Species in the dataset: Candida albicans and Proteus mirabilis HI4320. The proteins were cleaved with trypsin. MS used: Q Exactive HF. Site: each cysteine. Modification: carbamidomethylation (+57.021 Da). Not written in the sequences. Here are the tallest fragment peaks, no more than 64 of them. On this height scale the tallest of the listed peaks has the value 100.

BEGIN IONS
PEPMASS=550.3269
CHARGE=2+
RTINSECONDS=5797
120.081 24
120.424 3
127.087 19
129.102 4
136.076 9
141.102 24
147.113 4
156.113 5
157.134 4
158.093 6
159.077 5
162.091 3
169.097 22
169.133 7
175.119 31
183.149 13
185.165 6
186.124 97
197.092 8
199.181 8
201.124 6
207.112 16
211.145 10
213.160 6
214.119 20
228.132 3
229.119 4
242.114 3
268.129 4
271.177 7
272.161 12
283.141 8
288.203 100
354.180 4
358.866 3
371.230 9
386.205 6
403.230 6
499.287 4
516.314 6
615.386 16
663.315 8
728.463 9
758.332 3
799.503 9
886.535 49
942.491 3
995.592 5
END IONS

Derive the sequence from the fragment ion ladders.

Converting the precursor at m/z 550.3269 (2+) to neutral mass gives 1098.639 Da.

y ions: C-terminus first, starting mass water plus a proton (19.018):
y1 175.119: +156.101 = R
y2 288.203: +113.084 = L/I
y3 403.230: +115.027 = D
y4 516.314: +113.084 = L/I
y5 615.386: +99.072 = V
y6 728.463: +113.077 = L/I
y7 799.503: +71.040 = A
y8 886.535: +87.032 = S
Step from the final y ion to the whole peptide (MH+): 213.11 = a gap that may be G + R, or N + V (this step gives no order)

What the steps support is {213.11}SALVLDLR; they leave the rest open. Each L may be isoleucine.

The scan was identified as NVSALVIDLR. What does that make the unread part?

The gap of 213.11 is NV, calculated 213.111.
Calculated mass 1098.640 Da; observed 1098.639 Da.

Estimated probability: 99%
Peak identities: 158.093: y1-17, 159.077: int(SA), 175.119: y1, 185.165: int(LV-28), 186.124: a2, 197.092: b2-17, 201.124: int(ID-28), 213.160: int(LV), 214.119: b2, 229.119: int(ID), 271.177: y2-17, 272.161: int(SAL), 283.141: b3-18, 288.203: y2, 354.180: b4-18, 371.230: int(VSAL), 386.205: y3-17, 403.230: y3, 499.287: y4-17, 516.314: y4, 615.386: y5, 728.463: y6, 799.503: y7, 886.535: y8